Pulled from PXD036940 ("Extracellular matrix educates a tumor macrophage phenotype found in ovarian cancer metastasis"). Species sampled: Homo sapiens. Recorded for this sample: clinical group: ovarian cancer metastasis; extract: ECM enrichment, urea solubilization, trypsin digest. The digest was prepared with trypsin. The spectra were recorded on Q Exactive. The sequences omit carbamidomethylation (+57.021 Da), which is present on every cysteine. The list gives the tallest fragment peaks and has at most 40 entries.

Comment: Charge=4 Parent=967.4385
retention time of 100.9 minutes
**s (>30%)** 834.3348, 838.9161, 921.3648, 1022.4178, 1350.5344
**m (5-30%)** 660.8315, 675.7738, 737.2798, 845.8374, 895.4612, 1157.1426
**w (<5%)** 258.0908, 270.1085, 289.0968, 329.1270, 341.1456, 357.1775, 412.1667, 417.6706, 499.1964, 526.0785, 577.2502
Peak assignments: no ion series assigned
Ranked matches: unassigned